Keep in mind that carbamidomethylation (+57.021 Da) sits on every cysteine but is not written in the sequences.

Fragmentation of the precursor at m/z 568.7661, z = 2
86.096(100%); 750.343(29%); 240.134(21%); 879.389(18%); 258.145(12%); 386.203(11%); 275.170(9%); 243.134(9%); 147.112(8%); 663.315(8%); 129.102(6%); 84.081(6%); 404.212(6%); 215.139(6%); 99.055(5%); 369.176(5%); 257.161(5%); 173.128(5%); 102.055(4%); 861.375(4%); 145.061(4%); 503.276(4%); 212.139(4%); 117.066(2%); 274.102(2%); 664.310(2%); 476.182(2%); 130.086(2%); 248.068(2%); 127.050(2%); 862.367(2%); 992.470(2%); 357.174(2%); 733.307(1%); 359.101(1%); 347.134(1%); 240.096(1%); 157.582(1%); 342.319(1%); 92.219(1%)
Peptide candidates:
#1 GSLESCVEQK (very strong)
Mass error: -0.3 ppm
Peaks accounted for:
imm(L/I): 86.096
y(6): 750.343
b(3)-18: 240.134
y(7): 879.389
b(3): 258.145
y(3)-18: 386.203
y(2): 275.170
int. LE: 243.134
y(1): 147.112
y(5): 663.315
y(1)-18: 129.102
imm(K-17): 84.081
y(3): 404.212
int. LE-28: 215.139
b(4)-18: 369.176
y(2)-18: 257.161
imm(E): 102.055
y(7)-18: 861.375
b(2): 145.061
y(4): 503.276
a(2): 117.066
int. ESCV: 476.182
y(1)-17: 130.086
int. SC: 248.068
b(2)-18: 127.050
b(8): 862.367
y(8): 992.470
int. VEQ: 357.174
b(7): 733.307

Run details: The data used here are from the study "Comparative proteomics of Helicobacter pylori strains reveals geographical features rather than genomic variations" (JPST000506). Sample details: organism: Helicobacter pylori. The protease used was trypsin.